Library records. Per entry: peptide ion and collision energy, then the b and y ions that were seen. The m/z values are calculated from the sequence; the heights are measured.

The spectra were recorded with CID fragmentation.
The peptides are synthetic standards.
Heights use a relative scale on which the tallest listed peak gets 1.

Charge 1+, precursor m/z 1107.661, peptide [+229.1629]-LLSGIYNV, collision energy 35
343.25(0.090) [b1]
456.34(0.240) [b2]
543.37(0.230) [b3]
600.39(0.480) [b4]
713.48(1.000) [b5]
765.41(0.070) [y7]
876.54(0.790) [b6]
990.58(0.830) [b7]

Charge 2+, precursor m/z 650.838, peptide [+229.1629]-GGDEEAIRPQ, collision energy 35
244.13(0.192) [y2]
287.19(0.064) [b1]
344.21(0.085) [b2]
400.23(0.064) [y3]
459.24(1.000) [b3]
479.24(0.043) [y8++]
507.75(0.043) [y9++]
513.31(0.192) [y4]
529.28(0.830) [b8++]
577.80(0.277) [b9++]
584.35(0.553) [y5]
588.28(0.766) [b4]
713.39(0.277) [y6]
717.33(0.468) [b5]
788.36(0.362) [b6]
842.44(0.830) [y7]
901.45(0.298) [b7]
957.46(0.043) [y8]
1014.49(0.064) [y9]
1057.55(0.064) [b8]

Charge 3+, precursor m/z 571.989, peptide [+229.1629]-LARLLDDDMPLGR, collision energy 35
173.12(0.012) [y3++]
175.12(0.148) [y1]
221.64(0.012) [y4++]
232.14(0.025) [y2]
285.70(0.136) [b3++]
287.16(0.025) [y5++]
342.24(0.123) [b4++]
343.25(0.161) [b1]
344.68(0.099) [y6++]
345.22(0.062) [y3]
398.78(0.123) [b5++]
402.19(0.025) [y7++]
414.29(0.111) [b2]
442.28(0.259) [y4]
456.30(1.000) [b6++]
459.70(0.173) [y8++]
513.81(0.914) [b7++]
516.24(0.099) [y9++]
573.32(0.062) [y5]
636.84(0.358) [b9++]
650.84(0.062) [y11++]
683.48(0.049) [b4]
685.37(0.222) [b10++]
686.36(0.222) [y12++]
688.34(0.383) [y6]
741.91(0.185) [b11++]
770.42(0.469) [b12++]
796.56(0.012) [b5]
803.37(0.296) [y7]
911.59(0.025) [b6]
918.40(0.099) [y8]
1031.48(0.025) [y9]
1141.64(0.012) [b8]
1144.57(0.025) [y10]
1272.68(0.025) [b9]

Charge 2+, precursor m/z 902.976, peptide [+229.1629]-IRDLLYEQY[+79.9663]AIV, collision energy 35
343.25(0.020) [b1]
499.36(0.020) [b2]
566.83(0.010) [b7++]
614.38(0.090) [b3]
630.86(0.080) [b8++]
673.30(0.030) [y5]
727.47(0.030) [b4]
731.85(0.020) [y11++]
752.38(0.280) [b9++]
787.89(1.000) [b10++]
802.34(0.040) [y6]
840.55(0.090) [b5]
844.44(0.830) [b11++]
965.40(0.010) [y7]
1003.61(0.070) [b6]
1132.66(0.050) [b7]
1191.57(0.010) [y9]
1260.71(0.010) [b8]
1574.78(0.010) [b10]

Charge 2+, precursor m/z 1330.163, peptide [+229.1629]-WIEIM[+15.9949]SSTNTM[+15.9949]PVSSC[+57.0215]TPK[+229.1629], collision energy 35
416.25(0.056) [b1]
473.33(0.389) [y2]
529.33(0.111) [b2]
574.38(0.111) [y3]
658.38(0.278) [b3]
734.41(0.111) [y4]
771.46(0.278) [b4]
821.44(0.167) [y5]
908.47(0.500) [y6]
918.50(0.111) [b5]
1005.53(0.111) [b6]
1092.56(0.111) [b7]
1104.59(1.000) [y8]
1193.61(0.056) [b8]
1251.63(0.167) [y9]
1307.65(0.111) [b9]
1352.68(0.056) [y10]
1408.70(0.111) [b10]
1466.72(0.111) [y11]
1555.73(0.222) [b11]
1567.77(0.111) [y12]
1654.80(0.111) [y13]
1741.83(0.111) [y14]
1751.85(0.111) [b13]

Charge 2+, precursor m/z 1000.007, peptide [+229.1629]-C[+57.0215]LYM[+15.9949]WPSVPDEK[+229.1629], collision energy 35
376.28(0.368) [y1]
390.20(0.105) [b1]
503.28(0.105) [b2]
505.32(0.684) [y2]
666.35(0.263) [b3]
667.34(0.105) [y9++]
717.40(1.000) [y4]
813.38(0.368) [b4]
816.47(0.105) [y5]
903.50(0.105) [y6]
1183.55(0.053) [b7]
1186.63(0.158) [y8]
1282.62(0.263) [b8]
1494.70(0.158) [b10]
1496.73(0.105) [y10]
1623.74(0.053) [b11]

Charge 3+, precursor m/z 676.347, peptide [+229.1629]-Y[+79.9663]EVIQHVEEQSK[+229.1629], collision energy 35
376.28(0.250) [y1]
463.31(0.320) [y2]
473.20(0.050) [b1]
474.76(0.050) [y6++]
540.26(1.000) [b6++]
543.29(0.350) [y7++]
589.79(0.820) [b7++]
591.37(0.470) [y3]
602.24(0.060) [b2]
607.32(0.060) [y8++]
654.32(0.780) [b8++]
701.31(0.110) [b3]
713.40(0.020) [y10++]
718.84(0.470) [b9++]
720.41(0.370) [y4]
777.92(0.020) [y11++]
782.87(0.320) [b10++]
814.39(0.370) [b4]
826.38(0.110) [b11++]
849.45(0.900) [y5]
942.45(0.460) [b5]
948.52(0.310) [y6]
1079.51(0.050) [b6]
1085.58(0.050) [y7]
1178.58(0.030) [b7]

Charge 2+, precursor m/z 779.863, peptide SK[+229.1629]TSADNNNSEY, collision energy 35
311.12(0.014) [y2]
398.16(0.041) [y3]
445.30(0.189) [b2]
512.20(0.041) [y4]
524.27(0.027) [b8++]
546.34(0.135) [b3]
581.29(0.135) [b9++]
624.80(0.270) [b10++]
626.24(0.068) [y5]
633.38(0.108) [b4]
689.33(1.000) [b11++]
704.41(0.257) [b5]
736.35(0.054) [y11++]
740.28(0.149) [y6]
819.44(0.203) [b6]
855.31(0.095) [y7]
926.35(0.054) [y8]
933.48(0.162) [b7]
1013.38(0.081) [y9]
1047.53(0.176) [b8]
1114.43(0.122) [y10]
1161.57(0.176) [b9]
1248.60(0.108) [b10]

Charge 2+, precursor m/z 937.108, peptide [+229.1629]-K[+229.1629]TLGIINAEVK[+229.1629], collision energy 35
376.28(0.680) [y1]
475.34(0.620) [y2]
486.34(0.060) [b5++]
542.88(0.070) [b6++]
587.43(0.650) [b1]
599.90(0.120) [b7++]
604.39(0.190) [y3]
635.42(0.160) [b8++]
675.42(0.220) [y4]
688.48(0.260) [b2]
699.94(0.350) [b9++]
749.47(0.100) [b10++]
789.47(0.480) [y5]
801.56(0.410) [b3]
858.58(0.890) [b4]
902.55(0.500) [y6]
971.67(0.560) [b5]
1015.63(0.090) [y7]
1072.66(0.600) [y8]
1084.75(0.420) [b6]
1185.74(0.390) [y9]
1198.79(0.280) [b7]
1269.83(0.330) [b8]
1286.79(0.790) [y10]
1398.87(1.000) [b9]
1497.94(0.770) [b10]